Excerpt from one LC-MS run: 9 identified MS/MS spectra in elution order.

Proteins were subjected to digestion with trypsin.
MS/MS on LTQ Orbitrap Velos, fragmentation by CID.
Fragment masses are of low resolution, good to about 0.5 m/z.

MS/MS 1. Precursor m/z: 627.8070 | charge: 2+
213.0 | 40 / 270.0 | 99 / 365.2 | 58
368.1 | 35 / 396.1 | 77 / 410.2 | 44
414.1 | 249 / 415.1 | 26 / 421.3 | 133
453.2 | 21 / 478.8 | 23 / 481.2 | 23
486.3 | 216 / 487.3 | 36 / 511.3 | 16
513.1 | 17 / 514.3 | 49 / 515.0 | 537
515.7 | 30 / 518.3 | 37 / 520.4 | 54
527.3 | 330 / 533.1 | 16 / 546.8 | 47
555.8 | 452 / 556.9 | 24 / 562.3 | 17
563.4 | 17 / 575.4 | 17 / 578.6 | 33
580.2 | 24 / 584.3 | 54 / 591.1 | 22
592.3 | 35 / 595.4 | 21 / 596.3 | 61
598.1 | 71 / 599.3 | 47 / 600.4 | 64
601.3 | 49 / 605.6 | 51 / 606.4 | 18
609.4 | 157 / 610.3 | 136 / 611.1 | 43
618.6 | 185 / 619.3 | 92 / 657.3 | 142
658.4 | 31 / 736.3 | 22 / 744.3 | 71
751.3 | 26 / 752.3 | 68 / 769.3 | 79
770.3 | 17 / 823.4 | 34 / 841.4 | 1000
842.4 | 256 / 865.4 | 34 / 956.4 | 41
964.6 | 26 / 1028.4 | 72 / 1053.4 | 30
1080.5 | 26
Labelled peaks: y4 486.3; y5 600.4; y6 657.3; y7 744.3; y8 841.4; y8^2 421.3; y9 956.4; y9^2 478.8; y10^2 527.3; y11^2 555.8; y12^2 584.3; b5 414.1; b7 598.1; b9 769.3; b12 1080.5; y2-H2O 270.0; y8-H2O 823.4; b5-H2O 396.1; b7-H2O 580.2; b9-H2O 751.3; b9-NH3 752.3; precursor-H2O^2 618.6; b5+i 415.1; y4+i 487.3; y6+i 658.4; b9+i 770.3; y8+i 842.4
Candidate: SGGPDPSGNPTLR (99%)
Mass error: -0.5 ppm | Measured neutral mass: 1253.599 Da | Order taken from the database: P10-L12

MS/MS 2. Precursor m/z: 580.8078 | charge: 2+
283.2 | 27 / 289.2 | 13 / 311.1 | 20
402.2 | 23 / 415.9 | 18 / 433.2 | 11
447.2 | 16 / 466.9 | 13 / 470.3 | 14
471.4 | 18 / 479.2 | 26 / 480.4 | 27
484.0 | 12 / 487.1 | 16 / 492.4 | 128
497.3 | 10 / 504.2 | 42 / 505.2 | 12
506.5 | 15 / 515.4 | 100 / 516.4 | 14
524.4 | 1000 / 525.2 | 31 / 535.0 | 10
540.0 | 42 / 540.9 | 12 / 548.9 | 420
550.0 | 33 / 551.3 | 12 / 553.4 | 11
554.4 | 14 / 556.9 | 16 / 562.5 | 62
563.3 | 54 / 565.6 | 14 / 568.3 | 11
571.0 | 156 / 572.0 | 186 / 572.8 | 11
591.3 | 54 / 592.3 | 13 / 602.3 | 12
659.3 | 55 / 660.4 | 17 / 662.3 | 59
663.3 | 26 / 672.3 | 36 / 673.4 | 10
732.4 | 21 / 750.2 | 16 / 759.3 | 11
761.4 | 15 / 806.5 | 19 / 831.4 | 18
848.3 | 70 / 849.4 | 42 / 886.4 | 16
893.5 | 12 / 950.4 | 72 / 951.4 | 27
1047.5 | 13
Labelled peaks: y3 402.2; y4 515.4; y6 659.3; y9 950.4; y10^2 524.4; precursor-H2O^2 572.0; y4+i 516.4; y6+i 660.4; y9+i 951.4
Candidate: IPGSM[Oxidation]GSIINR (99%)
Mass error: -0.8 ppm | Measured neutral mass: 1159.601 Da | Order taken from the database: G3-M5, G6-S7, I9-R11

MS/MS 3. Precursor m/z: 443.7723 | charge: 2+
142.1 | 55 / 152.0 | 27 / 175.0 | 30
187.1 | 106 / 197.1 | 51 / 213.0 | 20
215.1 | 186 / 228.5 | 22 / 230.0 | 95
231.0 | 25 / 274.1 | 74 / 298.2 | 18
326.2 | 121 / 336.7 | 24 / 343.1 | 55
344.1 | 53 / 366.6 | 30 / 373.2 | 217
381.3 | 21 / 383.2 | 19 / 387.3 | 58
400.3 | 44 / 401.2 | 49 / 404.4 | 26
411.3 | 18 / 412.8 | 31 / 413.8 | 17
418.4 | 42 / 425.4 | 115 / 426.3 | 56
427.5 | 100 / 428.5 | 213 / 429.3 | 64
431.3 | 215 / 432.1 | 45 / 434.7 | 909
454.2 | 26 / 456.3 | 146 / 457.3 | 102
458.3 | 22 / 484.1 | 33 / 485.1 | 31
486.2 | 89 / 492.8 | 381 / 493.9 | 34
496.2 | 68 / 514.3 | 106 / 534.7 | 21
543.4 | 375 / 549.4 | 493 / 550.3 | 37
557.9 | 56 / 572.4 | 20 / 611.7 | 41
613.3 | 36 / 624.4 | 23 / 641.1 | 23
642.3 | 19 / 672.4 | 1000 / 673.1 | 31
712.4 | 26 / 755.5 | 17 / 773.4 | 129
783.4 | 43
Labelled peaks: y1 175.0; y2 274.1; y3 373.2; y4 486.2; y5 543.4; y6 672.4; y6^2 336.7; y7 773.4; b2 215.1; b4 401.2; b5 514.3; b6 613.3; b7 712.4; b2-H2O 197.1; b3-H2O 326.2; b4-H2O 383.2; b5-H2O 496.2; a2 187.1; precursor-H2O^2 434.7
Candidate: LTEGIVVR (99%)
Mass error: +1.9 ppm | Measured neutral mass: 885.530 Da | Order taken from the database: none

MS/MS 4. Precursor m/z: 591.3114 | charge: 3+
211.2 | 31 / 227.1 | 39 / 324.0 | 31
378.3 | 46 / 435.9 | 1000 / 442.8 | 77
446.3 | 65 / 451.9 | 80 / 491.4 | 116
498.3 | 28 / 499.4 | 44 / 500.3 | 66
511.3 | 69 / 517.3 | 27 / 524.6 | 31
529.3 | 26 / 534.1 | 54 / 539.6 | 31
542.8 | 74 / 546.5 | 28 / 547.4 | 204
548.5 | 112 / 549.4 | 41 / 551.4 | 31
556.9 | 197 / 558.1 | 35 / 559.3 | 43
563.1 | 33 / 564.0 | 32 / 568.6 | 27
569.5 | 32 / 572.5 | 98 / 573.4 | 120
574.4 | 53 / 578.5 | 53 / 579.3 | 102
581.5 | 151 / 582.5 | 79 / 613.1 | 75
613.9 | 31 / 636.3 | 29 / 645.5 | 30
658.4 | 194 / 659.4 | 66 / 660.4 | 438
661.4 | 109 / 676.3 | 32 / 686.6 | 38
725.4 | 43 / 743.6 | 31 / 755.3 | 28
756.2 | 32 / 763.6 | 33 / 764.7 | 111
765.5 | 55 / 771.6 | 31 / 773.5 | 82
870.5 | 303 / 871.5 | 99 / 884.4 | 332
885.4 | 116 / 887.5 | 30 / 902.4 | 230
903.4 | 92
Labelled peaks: y4 446.3; y5 547.4; y6 660.4; y7 773.5; y8 870.5; y8^2 435.9; b5 676.3; b7 902.4; b7^2 451.9; b9^2 556.9; b2-NH3 227.1; b4-H2O 511.3; b5-H2O 658.4; b7-H2O 884.4; b8-H2O^2 or y9-H2O^2 491.4; y6+i 661.4; y8+i 871.5; b7-H2O+i 885.4; b7+i 903.4
Candidate: ENERFPEPIITPTTK (99%)
Mass error: -1.6 ppm | Measured neutral mass: 1770.912 Da | Order taken from the database: E1-F5, P6-E7, P12-K15

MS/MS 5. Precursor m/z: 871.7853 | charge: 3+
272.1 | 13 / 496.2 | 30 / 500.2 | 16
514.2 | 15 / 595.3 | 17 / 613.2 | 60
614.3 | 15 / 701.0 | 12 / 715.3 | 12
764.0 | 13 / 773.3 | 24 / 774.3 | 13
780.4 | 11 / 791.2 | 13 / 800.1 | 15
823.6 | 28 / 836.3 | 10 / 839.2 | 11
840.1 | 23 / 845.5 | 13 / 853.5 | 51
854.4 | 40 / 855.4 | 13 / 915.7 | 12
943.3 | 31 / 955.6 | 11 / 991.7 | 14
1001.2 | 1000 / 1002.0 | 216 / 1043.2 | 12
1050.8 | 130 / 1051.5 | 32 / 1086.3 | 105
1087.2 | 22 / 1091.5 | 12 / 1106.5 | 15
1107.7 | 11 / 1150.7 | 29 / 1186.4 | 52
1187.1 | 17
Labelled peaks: y16^2 823.6; y19^2 1001.2; y20^2 1050.8; y22^2 1150.7; y23^2 1186.4; b6 613.2; y18-H2O^2 943.3; b5-H2O 496.2; y21^2 or y11 1086.3; b6+i 614.3
Candidate: EIAEAVPEEPLVLHGGSGIPEDQVK (90%)
Mass error: +0.3 ppm | Measured neutral mass: 2612.334 Da | Order taken from the database: E1-I2, E4-A5, P7-E9, P10-K25

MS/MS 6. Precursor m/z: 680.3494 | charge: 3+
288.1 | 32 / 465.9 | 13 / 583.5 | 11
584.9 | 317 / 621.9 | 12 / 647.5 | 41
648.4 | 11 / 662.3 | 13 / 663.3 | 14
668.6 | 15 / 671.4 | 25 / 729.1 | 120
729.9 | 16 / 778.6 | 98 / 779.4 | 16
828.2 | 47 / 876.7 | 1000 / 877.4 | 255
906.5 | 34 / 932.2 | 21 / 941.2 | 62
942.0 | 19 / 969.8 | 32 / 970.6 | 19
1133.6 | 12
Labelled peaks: y11^2 647.5; y12^2 729.1; y13^2 778.6; y14^2 828.2; y15^2 876.7; y15^3 584.9; y16^2 941.2; y17^2 969.8; b3 288.1; y16-H2O^2 932.2
Candidate: TGEPVVYTFDDKLDVVNK (90%)
Mass error: +0.2 ppm | Measured neutral mass: 2038.026 Da | Order taken from the database: T8-K18

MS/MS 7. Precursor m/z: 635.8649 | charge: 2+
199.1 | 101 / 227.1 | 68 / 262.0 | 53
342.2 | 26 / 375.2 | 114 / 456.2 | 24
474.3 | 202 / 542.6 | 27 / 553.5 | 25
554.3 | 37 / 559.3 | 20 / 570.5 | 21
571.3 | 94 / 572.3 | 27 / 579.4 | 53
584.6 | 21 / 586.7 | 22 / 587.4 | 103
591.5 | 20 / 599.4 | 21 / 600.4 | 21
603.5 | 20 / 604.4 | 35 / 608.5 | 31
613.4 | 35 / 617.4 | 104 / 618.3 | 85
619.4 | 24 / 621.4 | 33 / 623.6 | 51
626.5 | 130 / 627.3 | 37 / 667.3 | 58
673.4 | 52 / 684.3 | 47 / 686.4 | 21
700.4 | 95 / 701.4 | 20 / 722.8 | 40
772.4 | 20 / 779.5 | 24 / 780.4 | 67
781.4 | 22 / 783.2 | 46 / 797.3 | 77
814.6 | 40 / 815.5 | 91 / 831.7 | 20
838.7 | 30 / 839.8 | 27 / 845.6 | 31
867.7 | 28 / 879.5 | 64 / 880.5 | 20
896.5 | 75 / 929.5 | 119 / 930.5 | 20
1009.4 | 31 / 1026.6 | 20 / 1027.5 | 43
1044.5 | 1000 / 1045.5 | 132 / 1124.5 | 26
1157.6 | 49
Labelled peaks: y2 262.0; y3 375.2; y4 474.3; y5 587.4; y6 700.4; y7 815.5; y8 929.5; y9 1044.5; y10 1157.6; y10^2 579.4; b2 227.1; b3 342.2; b5 571.3; b6 684.3; b8 896.5; b10 1124.5; y9-H2O 1026.6; y9-NH3 1027.5; b6-NH3 667.3; b7-NH3 780.4; b8-NH3 879.5; a2 199.1; precursor-H2O^2 626.5; b5+i 572.3; y6+i 701.4; b7-NH3+i 781.4; b8-NH3+i 880.5; y8+i 930.5; y9+i 1045.5
Candidate: LIDNDLIVLDK (99%)
Mass error: -2.2 ppm | Measured neutral mass: 1269.715 Da | Order taken from the database: none

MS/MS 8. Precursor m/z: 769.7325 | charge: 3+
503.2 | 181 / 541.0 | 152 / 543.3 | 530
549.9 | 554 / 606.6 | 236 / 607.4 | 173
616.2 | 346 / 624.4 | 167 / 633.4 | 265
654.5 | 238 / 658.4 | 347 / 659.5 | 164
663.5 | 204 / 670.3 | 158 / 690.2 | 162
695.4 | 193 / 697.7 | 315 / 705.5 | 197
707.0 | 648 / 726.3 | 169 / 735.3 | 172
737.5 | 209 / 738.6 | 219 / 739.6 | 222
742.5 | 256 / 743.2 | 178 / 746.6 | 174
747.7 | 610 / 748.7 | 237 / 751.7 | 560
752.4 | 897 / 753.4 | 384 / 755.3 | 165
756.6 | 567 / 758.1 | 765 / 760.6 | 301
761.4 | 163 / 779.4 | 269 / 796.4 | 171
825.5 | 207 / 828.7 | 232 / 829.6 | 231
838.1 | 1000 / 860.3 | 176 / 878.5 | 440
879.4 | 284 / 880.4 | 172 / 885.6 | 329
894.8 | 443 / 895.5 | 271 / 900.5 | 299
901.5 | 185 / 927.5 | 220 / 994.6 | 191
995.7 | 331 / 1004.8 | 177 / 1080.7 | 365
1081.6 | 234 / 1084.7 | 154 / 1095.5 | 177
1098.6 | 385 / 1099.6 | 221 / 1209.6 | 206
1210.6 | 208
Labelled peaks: y5 543.3; y6 658.4; y8 900.5; y10 1098.6; y10^2 549.9; y12^2 663.5; y13^2 707.0; y14^2 756.6; y15^2 838.1; y16^2 894.8; y18^2 1004.8; b7 633.4; b8 796.4; b9 895.5; b11 1095.5; b12 1209.6; b16^2 825.5; b6-NH3 503.2; b7-NH3 616.2; b8-NH3 779.4; b9-NH3 878.5; y6+i 659.5; b9-NH3+i 879.4; y8+i 901.5; y10+i 1099.6
Candidate: GGNAGYLYVSLNPTEIDPSLVK (99%)
Mass error: -1.6 ppm | Measured neutral mass: 2306.176 Da | Order taken from the database: G1-A4, G5-Y6, P13-T14, E15-I16, P18-K22

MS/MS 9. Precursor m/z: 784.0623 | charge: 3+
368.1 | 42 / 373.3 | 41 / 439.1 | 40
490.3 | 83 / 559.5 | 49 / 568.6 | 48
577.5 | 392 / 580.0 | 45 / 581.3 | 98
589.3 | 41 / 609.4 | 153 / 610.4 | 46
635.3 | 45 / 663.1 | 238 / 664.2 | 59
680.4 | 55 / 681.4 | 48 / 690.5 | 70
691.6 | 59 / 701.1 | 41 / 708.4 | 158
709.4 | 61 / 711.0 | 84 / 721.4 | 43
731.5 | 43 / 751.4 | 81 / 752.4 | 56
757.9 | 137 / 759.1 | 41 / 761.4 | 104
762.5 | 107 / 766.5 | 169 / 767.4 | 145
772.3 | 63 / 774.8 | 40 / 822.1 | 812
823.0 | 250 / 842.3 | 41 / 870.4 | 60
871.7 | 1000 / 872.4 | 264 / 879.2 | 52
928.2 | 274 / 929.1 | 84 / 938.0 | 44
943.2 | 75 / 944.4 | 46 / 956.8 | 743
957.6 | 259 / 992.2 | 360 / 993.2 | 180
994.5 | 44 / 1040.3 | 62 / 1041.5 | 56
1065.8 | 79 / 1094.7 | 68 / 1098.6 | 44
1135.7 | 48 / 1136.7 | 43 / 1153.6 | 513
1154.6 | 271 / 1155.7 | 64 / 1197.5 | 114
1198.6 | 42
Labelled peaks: y7 842.3; y10 1153.6; y10^2 577.5; y13^2 757.9; y15^2 822.1; y16^2 871.7; y17^2 928.2; y18^2 956.8; y19^2 992.2; y20^2 1065.8; y20^3 711.0; b3 368.1; b4 439.1; b6 609.4; b7 708.4; b11 1098.6; b12 1197.5; b8-H2O 761.4; a8 751.4; a6 or y16^3 581.3; b6+i 610.4; b7+i 709.4; y10+i 1154.6; b12+i 1198.6
Candidate: YGFAGLVAGDFVPLTTENVDHK (99%)
Mass error: +0.4 ppm | Measured neutral mass: 2349.165 Da | Order taken from the database: Y1-G2, A8-G9, D10-F11, P13-T15, T16-K22